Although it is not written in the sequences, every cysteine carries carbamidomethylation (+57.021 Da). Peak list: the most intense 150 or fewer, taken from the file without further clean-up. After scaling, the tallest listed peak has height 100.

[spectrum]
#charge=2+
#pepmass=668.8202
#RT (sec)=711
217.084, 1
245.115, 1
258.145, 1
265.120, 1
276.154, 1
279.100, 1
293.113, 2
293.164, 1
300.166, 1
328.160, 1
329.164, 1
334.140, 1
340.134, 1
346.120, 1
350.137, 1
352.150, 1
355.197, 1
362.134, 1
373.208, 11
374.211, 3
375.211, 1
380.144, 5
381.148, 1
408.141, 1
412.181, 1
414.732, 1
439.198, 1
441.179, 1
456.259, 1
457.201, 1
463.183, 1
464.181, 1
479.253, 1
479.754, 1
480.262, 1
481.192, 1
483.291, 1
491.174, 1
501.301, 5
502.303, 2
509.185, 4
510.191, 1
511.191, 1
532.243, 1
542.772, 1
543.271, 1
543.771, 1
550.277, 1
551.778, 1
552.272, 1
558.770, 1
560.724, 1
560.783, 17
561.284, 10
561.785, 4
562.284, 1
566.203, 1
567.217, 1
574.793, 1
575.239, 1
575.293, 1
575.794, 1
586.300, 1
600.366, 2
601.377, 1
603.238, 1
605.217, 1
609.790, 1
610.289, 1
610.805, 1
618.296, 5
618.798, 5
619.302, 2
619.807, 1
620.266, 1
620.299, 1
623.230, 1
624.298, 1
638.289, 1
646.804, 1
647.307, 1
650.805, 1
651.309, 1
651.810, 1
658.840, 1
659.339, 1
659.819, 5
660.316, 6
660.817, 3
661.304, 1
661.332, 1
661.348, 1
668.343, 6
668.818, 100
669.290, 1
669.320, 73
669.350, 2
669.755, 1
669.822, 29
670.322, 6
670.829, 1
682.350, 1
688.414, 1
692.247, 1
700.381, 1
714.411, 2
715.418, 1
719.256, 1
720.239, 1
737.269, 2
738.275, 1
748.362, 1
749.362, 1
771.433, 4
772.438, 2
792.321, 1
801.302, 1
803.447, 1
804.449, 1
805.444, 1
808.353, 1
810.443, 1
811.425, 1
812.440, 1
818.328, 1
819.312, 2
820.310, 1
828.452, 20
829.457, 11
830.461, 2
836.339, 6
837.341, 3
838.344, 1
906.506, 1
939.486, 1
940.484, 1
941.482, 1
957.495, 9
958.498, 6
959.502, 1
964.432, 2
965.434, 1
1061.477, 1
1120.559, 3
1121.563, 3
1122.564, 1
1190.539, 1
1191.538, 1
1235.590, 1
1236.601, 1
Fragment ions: 276.15: y2 +EK; 373.21: y3 +P; 501.30: y4 +K; 600.37: y5 +V; 714.41: y6 +N; 771.43: y7 +G; 828.45: y8 +G; 414.73: y8++; 957.50: y9 +E; 479.25: y9++; 1120.56: y10 +Y; 560.78: y10++; 1235.59: y11 +D; 618.30: y11++; 217.08: b2 +TD; 380.14: b3 +Y; 509.19: b4 +E; 566.20: b5 +G; 623.23: b6 +G; 737.27: b7 +N; 836.34: b8 +V; 964.43: b9 +K; 1061.48: b10 +P; 1190.54: b11 +E; 258.15: y2-H2O; 355.20: y3-H2O; 483.29: y4-H2O; 810.44: y8-H2O; 811.43: y8-NH3; 939.49: y9-H2O; 551.78: y10-H2O++; 552.27: y10-NH3++; 609.79: y11-NH3++; 362.13: b3-H2O; 491.17: b4-H2O; 605.22: b6-H2O; 719.26: b7-H2O; 720.24: b7-NH3; 818.33: b8-H2O; 819.31: b8-NH3; 352.15: a3; 481.19: a4; 659.82: precursor-H2O++; 668.82: precursor++; 293.11: int(YE); 328.16: int(GGNV); 408.14: int(DYE); 329.16: int(GGNV) isotope; 374.21: y3 isotope; 375.21: y3 2nd isotope; 381.15: b3 isotope; 479.75: y9++ isotope; 502.30: y4 isotope; 510.19: b4 isotope; 511.19: b4 2nd isotope; 561.28: y10++ isotope; 561.79: y10++ 2nd isotope; 562.28: y10++ 3rd isotope; 610.29: y11-NH3++ isotope; 618.80: y11++ isotope; 619.30: y11++ 2nd isotope; 619.81: y11++ 3rd isotope; 660.32: precursor-H2O++ isotope; 660.82: precursor-H2O++ 2nd isotope; 669.32: precursor++ isotope; 669.82: precursor++ 2nd isotope; 670.32: precursor++ 3rd isotope; 715.42: y6 isotope; 738.28: b7 isotope; 772.44: y7 isotope; 820.31: b8-NH3 isotope; 829.46: y8 isotope; 830.46: y8 2nd isotope; 837.34: b8 isotope; 838.34: b8 2nd isotope; 940.48: y9-H2O isotope; 941.48: y9-H2O 2nd isotope; 958.50: y9 isotope; 959.50: y9 2nd isotope; 965.43: b9 isotope; 1121.56: y10 isotope; 1122.56: y10 2nd isotope; 1191.54: b11 isotope
ID: TDYEGGNVKPEK, firm, 99%
Modified residues: none
Calculated monoisotopic mass: 1335.6307 Da
Error: -3.6 ppm
Explained intensity: 91%
Backbone bonds with an ion: 11 of 11
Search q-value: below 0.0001
Neutral mass: 1335.626 Da
Residues whose order the peaks leave open: none

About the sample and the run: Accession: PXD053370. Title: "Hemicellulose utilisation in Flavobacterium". Source species: Flavobacterium sp. F52. Recorded for this sample: material: whole cells; medium: minimal A medium with glucose. Cleaved with trypsin. MS used: Orbitrap Fusion.